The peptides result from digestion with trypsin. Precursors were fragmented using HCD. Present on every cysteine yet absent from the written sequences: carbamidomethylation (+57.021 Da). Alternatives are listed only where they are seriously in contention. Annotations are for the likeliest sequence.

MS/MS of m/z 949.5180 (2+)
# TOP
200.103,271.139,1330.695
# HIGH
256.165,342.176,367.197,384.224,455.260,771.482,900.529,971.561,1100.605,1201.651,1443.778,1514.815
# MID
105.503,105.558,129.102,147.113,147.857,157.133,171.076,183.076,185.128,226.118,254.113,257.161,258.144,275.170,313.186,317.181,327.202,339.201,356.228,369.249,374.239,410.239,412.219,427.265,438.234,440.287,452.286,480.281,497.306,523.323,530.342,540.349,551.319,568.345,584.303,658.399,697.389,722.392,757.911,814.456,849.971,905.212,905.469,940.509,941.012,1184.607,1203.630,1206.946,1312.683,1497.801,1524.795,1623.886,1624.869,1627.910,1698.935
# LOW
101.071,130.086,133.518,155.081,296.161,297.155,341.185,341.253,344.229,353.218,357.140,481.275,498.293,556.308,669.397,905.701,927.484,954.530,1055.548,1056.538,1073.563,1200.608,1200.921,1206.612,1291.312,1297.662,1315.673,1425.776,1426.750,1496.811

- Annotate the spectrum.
  147.113 -> y1; 275.170 -> y2; 374.239 -> y3; 530.342 -> y4; 658.399 -> y5; 771.482 -> y6; 900.529 -> y7; 971.561 -> y8; 1100.605 -> y9; 1201.651 -> y10; 1330.695 -> y11; 1443.778 -> y12; 722.392 -> y12^2; 1514.815 -> y13; 757.911 -> y13^2; 1627.910 -> y14; 814.456 -> y14^2; 1698.935 -> y15; 849.971 -> y15^2; 200.103 -> b2; 271.139 -> b3; 384.224 -> b4; 455.260 -> b5; 568.345 -> b6; 697.389 -> b7; 927.484 -> b9; 1524.795 -> b14; 129.102 -> y1-H2O; 130.086 -> y1-NH3; 257.161 -> y2-H2O; 258.144 -> y2-NH3; 356.228 -> y3-H2O; 954.530 -> y8-NH3; 1312.683 -> y11-H2O; 1425.776 -> y12-H2O; 1426.750 -> y12-NH3; 1496.811 -> y13-H2O; 1497.801 -> y13-NH3; 183.076 -> b2-NH3; 254.113 -> b3-NH3; 367.197 -> b4-NH3; 438.234 -> b5-NH3; 551.319 -> b6-NH3; 427.265 -> a5; 540.349 -> a6; 669.397 -> a7; 940.509 -> p-H2O^2; 941.012 -> p-NH3^2; 157.133 -> internal-AL-CO; 185.128 -> internal-AL; 256.165 -> internal-ALA; 313.186 -> internal-QAL; 369.249 -> internal-ALAI; 101.071 -> imm. Q

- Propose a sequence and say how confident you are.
  AQALAIETEAELQRVQK
Certainty: secure

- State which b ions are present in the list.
  b2, b3, b4, b5, b6, b7, b9 and b14.

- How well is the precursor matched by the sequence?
  Calc. m/z 949.5207, error -2.9 ppm.